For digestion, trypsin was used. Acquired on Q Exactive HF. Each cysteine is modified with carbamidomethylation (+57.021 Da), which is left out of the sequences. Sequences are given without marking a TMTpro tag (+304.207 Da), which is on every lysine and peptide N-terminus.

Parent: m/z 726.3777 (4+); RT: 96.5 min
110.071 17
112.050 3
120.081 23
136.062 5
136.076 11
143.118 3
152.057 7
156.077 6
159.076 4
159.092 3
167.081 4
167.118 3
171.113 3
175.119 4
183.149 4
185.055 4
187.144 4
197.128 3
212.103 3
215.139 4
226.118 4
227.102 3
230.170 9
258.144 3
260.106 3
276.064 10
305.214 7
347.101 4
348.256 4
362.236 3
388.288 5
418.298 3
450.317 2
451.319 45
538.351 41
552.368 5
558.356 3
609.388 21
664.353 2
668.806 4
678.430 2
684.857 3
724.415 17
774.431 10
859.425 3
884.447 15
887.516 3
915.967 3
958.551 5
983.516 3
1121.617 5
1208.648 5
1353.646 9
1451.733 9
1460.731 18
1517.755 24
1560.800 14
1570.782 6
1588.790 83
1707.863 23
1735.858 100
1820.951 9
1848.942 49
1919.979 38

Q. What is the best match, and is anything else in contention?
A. GPVTDLAYSHDGAFLAVCDASK, secure, 99%

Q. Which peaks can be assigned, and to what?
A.
| m/z | ion |
|---|---|
| 451.32 | y1 +K |
| 538.35 | y2 +S |
| 609.39 | y3 +A |
| 724.42 | y4 +D |
| 884.45 | y5 +C |
| 983.52 | y6 +V |
| 362.24 | b1 +G |
| 558.36 | b3 +PV |
| 774.43 | b5 +TD |
| 887.52 | b6 +L |
| 958.55 | b7 +A |
| 1121.62 | b8 +Y |
| 1208.65 | b9 +S |
| 1460.73 | b11 +HD |
| 1517.76 | b12 +G |
| 1588.79 | b13 +A |
| 1735.86 | b14 +F |
| 1848.94 | b15 +L |
| 1919.98 | b16 +A |
| 684.86 | y10-17^2 |
| 664.35 | b10-18^2 |
| 1570.78 | b13-18 |
| 859.43 | b14-18^2 |
| 915.97 | b15-18^2 |
| 1560.80 | a13 |
| 1707.86 | a14 |
| 1820.95 | a15 |
| 143.12 | AV-28 internal |
| 159.08 | AS internal |
| 171.11 | AV internal |
| 197.13 | PV internal |
| 260.11 | VC internal |
| 276.06 | CD internal |
| 347.10 | CDA internal |
| 110.07 | imm H |
| 120.08 | imm F |
| 136.08 | imm Y |
| 305.21 | tag ion |

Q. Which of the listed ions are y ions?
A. y1, y2, y3, y4, y5 and y6.

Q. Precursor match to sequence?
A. That is an error of -0.4 ppm, since the calculated m/z is 726.3780.

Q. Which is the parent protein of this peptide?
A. WD repeat-containing protein 1 (Wdr1, Q5RKI0), residues 490 to 511.

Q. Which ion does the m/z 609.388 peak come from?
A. The peak at m/z 609.388 is y3: the last 3 residues (ASK), charge 1+.